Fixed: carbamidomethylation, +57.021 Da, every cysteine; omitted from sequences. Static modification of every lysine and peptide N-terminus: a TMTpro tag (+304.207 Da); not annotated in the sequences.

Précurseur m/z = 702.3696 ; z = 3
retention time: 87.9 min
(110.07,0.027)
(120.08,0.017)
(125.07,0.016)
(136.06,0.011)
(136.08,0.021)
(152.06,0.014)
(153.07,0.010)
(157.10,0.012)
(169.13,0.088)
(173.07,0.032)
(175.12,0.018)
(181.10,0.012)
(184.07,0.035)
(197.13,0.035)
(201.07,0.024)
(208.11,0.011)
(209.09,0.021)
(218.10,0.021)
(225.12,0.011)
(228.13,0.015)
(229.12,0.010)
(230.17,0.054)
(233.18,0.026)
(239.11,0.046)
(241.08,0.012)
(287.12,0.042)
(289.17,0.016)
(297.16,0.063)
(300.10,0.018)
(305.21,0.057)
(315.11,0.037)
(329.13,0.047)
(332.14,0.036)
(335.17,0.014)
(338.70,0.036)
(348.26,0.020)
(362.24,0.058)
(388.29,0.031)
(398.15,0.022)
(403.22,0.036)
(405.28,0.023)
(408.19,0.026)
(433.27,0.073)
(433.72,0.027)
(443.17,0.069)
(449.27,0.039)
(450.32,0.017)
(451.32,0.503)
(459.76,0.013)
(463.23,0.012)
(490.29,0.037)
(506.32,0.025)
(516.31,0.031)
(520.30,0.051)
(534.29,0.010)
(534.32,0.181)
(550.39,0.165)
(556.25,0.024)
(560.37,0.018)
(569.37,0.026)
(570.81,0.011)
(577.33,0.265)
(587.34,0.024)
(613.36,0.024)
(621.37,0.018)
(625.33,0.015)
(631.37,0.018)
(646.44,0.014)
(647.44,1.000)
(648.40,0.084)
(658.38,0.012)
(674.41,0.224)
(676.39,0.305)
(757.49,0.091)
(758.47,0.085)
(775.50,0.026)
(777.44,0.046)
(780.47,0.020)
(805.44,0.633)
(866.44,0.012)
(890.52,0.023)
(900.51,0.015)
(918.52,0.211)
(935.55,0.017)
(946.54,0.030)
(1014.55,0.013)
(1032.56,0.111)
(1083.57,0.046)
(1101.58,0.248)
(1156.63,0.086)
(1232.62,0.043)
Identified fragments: 451.32 = y1, 550.39 = y2, 647.44 = y3, 775.50 = y4, 362.24 = b1, 449.27 = b2, 520.30 = b3, 577.33 = b4, 676.39 = b5, 805.44 = b6, 918.52 = b7, 1032.56 = b8, 757.49 = y4-H2O, 758.47 = y4-NH3, 658.38 = b5-H2O, 900.51 = b7-H2O, 1014.55 = b8-H2O, 1101.58 = b9-H3PO4, 1232.62 = b10-H3PO4, 648.40 = a5, 777.44 = a6, 890.52 = a7, 157.10 = internal GV, 169.13 = internal PV-CO, 197.13 = internal PV, 228.13 = internal LN, 229.12 = internal VE, 305.21 = whole tag
Call: GSAGVELNS(ph)MQPVK [near certain]
Mods: phosphorylation on S9 | Molecular formula: C75[13C]14H152N19[15N]4O30PS | Precursor mass error: -0.7 ppm | Bond coverage: 12 of 13 | Organism: Rattus norvegicus | Observed mass: 2104.087 Da

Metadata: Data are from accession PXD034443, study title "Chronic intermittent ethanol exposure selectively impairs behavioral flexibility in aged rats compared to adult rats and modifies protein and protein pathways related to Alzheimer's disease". The specimen is from Rattus norvegicus. Recorded for this sample: material: hippocampus; time: aged (70 weeks old at start); extract: phosphopeptide enrichment; tmt mix: ethanol gavage and water gavage rats; fraction: 11. Protein digestion was performed with trypsin. Measured on Q Exactive HF.